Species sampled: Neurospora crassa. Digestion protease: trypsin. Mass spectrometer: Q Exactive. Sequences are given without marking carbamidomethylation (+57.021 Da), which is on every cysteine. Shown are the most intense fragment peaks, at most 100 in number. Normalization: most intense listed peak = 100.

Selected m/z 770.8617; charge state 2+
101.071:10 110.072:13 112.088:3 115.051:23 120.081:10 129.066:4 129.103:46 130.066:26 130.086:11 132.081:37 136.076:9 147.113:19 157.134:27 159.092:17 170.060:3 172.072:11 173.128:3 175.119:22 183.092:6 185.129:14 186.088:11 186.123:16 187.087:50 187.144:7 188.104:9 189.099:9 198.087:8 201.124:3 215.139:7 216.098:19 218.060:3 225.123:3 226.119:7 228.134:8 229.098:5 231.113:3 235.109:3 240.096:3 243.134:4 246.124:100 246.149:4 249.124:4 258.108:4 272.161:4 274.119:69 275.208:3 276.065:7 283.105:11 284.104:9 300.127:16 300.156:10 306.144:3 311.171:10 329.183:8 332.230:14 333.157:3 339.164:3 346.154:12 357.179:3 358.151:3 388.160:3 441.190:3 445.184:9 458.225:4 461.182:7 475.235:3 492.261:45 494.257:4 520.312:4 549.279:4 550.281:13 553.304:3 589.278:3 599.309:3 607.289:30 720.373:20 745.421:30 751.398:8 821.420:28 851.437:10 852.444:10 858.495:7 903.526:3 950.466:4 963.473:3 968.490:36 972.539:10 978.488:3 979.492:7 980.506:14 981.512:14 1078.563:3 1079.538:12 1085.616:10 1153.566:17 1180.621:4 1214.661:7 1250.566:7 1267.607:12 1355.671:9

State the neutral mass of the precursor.
Evaluating 2 × (m/z − 1.00728) gives 1539.709 Da.

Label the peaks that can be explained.
y1+: 147.113
y2+: 275.208
y3+: 332.230
y4+: 492.261
y5+: 607.289
y6+: 720.373
y7+: 821.420
y8+: 968.490
y10+: 1153.566
y11+: 1267.607
b2+: 274.119
b3+: 388.160
b4+: 445.184
y1-H2O+: 129.103
y1-NH3+: 130.086
y4-NH3+: 475.235
y5-H2O+: 589.278
a2+: 246.124
internal GQF: 333.157
internal CGK: 346.154
internal WNG: 358.151
internal DCGK: 461.182
imm Q: 101.071
imm F: 120.081
imm W: 159.092

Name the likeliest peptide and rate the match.
SWNGQFTIDCGKK, probability 99%

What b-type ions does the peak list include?
b2, b3 and b4.